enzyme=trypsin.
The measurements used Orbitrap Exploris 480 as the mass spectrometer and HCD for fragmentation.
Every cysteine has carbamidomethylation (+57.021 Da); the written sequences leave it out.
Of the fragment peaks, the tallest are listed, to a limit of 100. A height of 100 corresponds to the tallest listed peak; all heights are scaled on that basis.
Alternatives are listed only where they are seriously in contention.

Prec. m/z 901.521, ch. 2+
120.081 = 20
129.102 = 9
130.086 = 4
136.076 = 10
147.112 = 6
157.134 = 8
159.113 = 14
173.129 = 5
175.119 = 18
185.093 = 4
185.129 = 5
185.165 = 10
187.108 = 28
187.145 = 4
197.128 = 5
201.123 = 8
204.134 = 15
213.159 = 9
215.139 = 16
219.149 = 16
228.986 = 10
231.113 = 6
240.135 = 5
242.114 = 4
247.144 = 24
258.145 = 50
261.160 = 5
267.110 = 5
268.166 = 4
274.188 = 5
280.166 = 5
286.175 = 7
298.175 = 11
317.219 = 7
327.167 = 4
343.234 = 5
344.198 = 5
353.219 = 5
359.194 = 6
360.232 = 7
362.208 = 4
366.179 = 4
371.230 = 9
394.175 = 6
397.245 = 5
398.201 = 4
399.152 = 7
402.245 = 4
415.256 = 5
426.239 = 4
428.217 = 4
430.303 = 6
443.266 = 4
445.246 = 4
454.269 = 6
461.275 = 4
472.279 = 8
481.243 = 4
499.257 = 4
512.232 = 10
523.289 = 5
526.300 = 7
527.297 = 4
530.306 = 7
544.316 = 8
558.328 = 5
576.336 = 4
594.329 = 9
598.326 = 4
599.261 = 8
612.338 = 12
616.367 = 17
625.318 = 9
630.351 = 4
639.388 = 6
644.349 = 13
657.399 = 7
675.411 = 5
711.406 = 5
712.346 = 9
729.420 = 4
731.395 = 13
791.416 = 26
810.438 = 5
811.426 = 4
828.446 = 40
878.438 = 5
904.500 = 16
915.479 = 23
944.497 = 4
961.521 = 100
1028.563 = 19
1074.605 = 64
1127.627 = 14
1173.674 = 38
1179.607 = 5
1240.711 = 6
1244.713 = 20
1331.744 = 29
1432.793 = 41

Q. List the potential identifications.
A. VFLTTLVISPDGEIIGK [confident, 99%]

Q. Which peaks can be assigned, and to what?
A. 120.081 immonium F | 129.102 y1-H2O | 130.086 y1-NH3 | 147.112 y1 | 187.108 y2-NH3 | 204.134 y2 | 219.149 a2 | 247.144 b2 | 280.166 internal-ISP-H2O | 298.175 internal-ISP | 317.219 y3 | 344.198 internal-FLT-H2O | 360.232 b3 | 362.208 internal-FLT | 397.245 internal-VISP | 399.152 internal-PDGE | 415.256 internal-TTLV | 430.303 y4 | 443.266 b4-H2O | 461.275 b4 | 512.232 internal-PDGEI | 544.316 b5-H2O | 616.367 y6 | 625.318 internal-PDGEII | 657.399 b6-H2O | 675.411 b6 | 731.395 y7 | 810.438 y8-H2O | 811.426 y8-NH3 | 828.446 y8 | 915.479 y9 | 1028.563 y10 | 1127.627 y11 | 1240.711 y12

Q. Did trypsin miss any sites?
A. Zero missed sites.

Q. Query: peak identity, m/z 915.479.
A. The ion observed at m/z 915.479 is y9. It represents the last 9 residues (SPDGEIIGK), charge 1+.

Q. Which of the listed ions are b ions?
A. b2, b3, b4 and b6.

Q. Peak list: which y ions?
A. y1, y2, y3, y4, y6, y7, y8, y9, y10, y11 and y12.